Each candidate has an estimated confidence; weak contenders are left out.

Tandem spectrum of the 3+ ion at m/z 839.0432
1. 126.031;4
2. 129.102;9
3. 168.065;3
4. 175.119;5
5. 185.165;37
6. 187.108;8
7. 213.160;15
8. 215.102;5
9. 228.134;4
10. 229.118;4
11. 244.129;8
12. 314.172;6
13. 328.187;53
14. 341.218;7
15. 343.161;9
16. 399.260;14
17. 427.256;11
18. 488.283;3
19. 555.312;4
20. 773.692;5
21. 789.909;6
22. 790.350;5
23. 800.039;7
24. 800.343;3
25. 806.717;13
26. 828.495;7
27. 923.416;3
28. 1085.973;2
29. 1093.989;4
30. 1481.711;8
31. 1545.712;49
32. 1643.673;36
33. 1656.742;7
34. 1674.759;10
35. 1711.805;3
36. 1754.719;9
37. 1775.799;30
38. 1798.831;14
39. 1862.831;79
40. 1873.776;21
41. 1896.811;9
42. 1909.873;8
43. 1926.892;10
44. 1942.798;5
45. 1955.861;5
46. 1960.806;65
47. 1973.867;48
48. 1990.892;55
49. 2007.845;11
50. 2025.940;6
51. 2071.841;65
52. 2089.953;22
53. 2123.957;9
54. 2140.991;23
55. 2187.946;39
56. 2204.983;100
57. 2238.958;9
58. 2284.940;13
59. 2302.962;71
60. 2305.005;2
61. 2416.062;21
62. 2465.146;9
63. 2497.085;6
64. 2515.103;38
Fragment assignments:
mz,ion
175.119,y1 +R
1643.673,y12
1873.776,y14 +TE
1960.806,y15 +S
2187.946,y17 +VQ
2302.962,y18 +D
2416.062,y19 +I
213.160,b2 +VI
328.187,b3 +D
427.256,b4 +V
555.312,b5 +Q
1545.712,y12-H3PO4
1674.759,y13-H3PO4
1754.719,y13-H2O
1775.799,y14-H3PO4
1862.831,y15-H3PO4
1896.811,y15-CH4SO
1942.798,y15-H2O
1990.892,y16-H3PO4
2071.841,y16-NH3
2089.953,y17-H3PO4
2204.983,y18-H3PO4
2238.958,y18-CH4SO
2284.940,y18-H2O
185.165,a2
399.260,a4
2515.103,prec
187.108,internal DV-CO
215.102,internal DV
228.134,internal VQ
229.118,internal ID
343.161,internal DVQ
800.343,internal PHS[Phospho]LER
Leading candidate: VIDVQSTEPHS[Phospho]LERTEYM[Oxidation]ER, possible, 45% / VIDVQSTEPHSLERT[Phospho]EYM[Oxidation]ER, possible, 40%
These differ only in where the modification sits.
From protein: Ragulator complex protein LAMTOR1 (A0A913XM20)
Organism: Exaiptasia diaphana
Measured neutral mass: 2514.108 Da

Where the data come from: In terms of species, the sample is from Exaiptasia diaphana. Sample conditions: material: whole anemones; extract: TiO2 phosphopeptide enrichment after high pH fractionation. Proteins were cut into peptides with trypsin. Multiply charged fragments may be listed at their singly charged m/z, since the data were charge-deconvoluted.